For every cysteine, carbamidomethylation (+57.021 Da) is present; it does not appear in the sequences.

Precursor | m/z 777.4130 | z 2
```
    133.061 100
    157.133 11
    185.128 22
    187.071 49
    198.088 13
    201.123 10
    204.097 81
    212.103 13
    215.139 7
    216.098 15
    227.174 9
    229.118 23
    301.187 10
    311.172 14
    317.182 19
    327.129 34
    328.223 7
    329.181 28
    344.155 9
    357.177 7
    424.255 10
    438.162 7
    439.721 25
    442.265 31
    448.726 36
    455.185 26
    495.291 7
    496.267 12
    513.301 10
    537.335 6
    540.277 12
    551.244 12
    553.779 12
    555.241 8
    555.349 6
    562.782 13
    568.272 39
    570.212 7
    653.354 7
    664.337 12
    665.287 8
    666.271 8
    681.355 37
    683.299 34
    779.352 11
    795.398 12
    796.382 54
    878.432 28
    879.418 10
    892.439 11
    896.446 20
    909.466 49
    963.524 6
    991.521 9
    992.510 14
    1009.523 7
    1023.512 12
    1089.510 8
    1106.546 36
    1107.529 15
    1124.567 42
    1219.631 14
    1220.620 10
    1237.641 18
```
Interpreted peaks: 133.061 y1; 204.097 y2; 796.382 b7; 187.071 y2-17; 909.466 b8; 1124.567 b10; 568.272 int(PNDQL); 681.355 int(PNDQLI); 1106.546 b10-18; 683.299 b6; 327.129 int(DPN); 442.265 int(LINT); 329.181 int(INT); 455.185 int(PNDQ); 229.118 b2; 185.128 int(LA); 317.182 y3; 1237.641 b11; 216.098 int(NT); 1107.529 b10-17; 1219.631 b11-18; 311.172 int(INT-18); 198.088 int(NT-18); 212.103 int(PN); 1023.512 b9; 892.439 b8-17; 779.352 b7-17; 157.133 int(LA-28); 513.301 y5-18; 201.123 a2; 1220.620 b11-17; 227.174 int(LI); 665.287 b6-18; 555.241 b5; 666.271 b6-17; 215.139 int(TL); 328.223 int(TLL); 357.177 int(DQL)
Peptide matches: {"LDPNDQLINTLLAN": "99%"}
Chemical formula: C67H112N18O24
Mass error: +1.1 ppm
Explained intensity: 75%
Cleavages seen: 10 of 13
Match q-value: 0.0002
Species: Sordaria macrospora
Cleavage: one end was not made by the enzyme
Residues whose order the peaks leave open: L1-D2, P3-D5

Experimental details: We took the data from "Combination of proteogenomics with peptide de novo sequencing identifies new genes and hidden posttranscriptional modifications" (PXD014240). Sample from Sordaria macrospora. Sample details: strain: R19027 (wild type); genotype: wild type; genome: PRJNA391581; material: mycelium; time: 7 days; medium: BMM liquid medium; method: trypsin digestion, pH 8. Proteins were digested with trypsin.